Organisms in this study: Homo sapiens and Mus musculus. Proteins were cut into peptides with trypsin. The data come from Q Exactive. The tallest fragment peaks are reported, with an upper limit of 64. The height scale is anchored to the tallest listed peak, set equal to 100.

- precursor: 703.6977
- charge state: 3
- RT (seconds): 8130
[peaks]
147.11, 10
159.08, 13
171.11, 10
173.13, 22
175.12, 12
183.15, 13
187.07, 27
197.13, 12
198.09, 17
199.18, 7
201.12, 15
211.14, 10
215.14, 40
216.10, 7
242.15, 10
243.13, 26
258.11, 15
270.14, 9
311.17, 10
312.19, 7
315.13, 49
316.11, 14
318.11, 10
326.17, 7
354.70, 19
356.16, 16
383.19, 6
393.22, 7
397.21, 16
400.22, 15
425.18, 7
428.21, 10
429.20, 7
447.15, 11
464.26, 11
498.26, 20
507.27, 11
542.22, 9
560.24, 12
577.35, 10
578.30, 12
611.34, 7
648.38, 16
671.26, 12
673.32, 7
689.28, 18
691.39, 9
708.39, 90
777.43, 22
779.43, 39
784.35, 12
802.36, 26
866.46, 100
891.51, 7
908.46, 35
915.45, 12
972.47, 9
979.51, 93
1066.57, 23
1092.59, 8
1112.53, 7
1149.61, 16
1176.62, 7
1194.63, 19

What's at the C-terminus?
That is lysine (K).

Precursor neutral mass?
The expression (m/z − 1.00728) × 3 evaluates to 2108.071 Da.

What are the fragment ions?
ion	m/z
y1 +K	147.11
y3 +SY	397.21
y4 +T	498.26
y5 +L	611.34
y6 +P	708.39
y6^2+	354.70
y7 +A	779.43
y8 +S	866.46
y10 +SL	1066.57
y12 +GA	1194.63
b2 +EL	243.13
b5 +MGE	560.24
b6 +E	689.28
b7 +I	802.36
b8 +L	915.45
b9 +G	972.47
y12-H2O	1176.62
b3-H2O	356.16
b7-H2O	784.35
b11-H2O	1112.53
a2	215.14
int AS	159.08
int LG	171.11
int SL-CO	173.13
int PL-CO	183.15
int GAS-H2O	198.09
int SL	201.12
int PL	211.14
int GAS	216.10
int LGA	242.15
int PLT	312.19
int MGE	318.11
int GEEI	429.20
int MGEE	447.15

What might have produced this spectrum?
ELMGEEILGASLSAPLTSYK
Confidence: secure
Likely also present: DAAGIAMEAIAFAR/2 at m/z 703.86, with y1 175.12, b2 187.07, b3 258.11, b4 315.13, b5 428.21, y4 464.26, y5 577.35, y6 648.38, y7 777.43, y8 908.46, y9 979.51, y10 1092.59, y11 1149.61